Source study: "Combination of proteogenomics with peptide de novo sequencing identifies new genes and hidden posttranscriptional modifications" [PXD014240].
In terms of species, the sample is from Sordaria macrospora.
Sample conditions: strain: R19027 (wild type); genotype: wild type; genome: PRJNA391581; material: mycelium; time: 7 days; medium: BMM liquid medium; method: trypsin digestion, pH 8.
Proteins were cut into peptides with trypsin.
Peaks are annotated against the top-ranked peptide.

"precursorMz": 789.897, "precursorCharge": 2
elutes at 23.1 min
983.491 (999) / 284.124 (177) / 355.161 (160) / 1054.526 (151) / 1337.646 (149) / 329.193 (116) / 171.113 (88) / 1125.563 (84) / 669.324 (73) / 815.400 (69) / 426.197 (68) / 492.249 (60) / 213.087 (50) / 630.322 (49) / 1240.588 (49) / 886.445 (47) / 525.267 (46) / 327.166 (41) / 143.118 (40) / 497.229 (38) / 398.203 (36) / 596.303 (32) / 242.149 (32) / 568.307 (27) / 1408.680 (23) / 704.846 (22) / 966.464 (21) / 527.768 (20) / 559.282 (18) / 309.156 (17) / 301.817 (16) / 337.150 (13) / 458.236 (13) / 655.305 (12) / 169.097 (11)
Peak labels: 143.118 = a2, 169.097 = AP internal, 171.113 = b2, 213.087 = PD internal, 242.149 = b3, 284.124 = APD internal, 329.193 = y3, 355.161 = APDA internal, 458.236 = y4, 492.249 = y10^2+, 525.267 = b6, 527.768 = y11^2+, 559.282 = y5, 568.307 = a7, 596.303 = b7, 630.322 = y6, 669.324 = y14^2+, 704.846 = y15^2+, 815.400 = y8, 886.445 = y9, 966.464 = y10-NH3, 983.491 = y10, 1054.526 = y11, 1125.563 = y12, 1240.588 = y13, 1337.646 = y14, 1408.680 = y15
Best match: AVAPDAAPAGQATEPGR
ID confidence: 99%
Also possible: -
Molecular formula: C66H107N21O24 | Cleavages seen: 12 of 16 | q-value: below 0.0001 | Cleavage: one end was not made by the enzyme | Order taken from the database: A1-V2, G10-Q11, P15-R17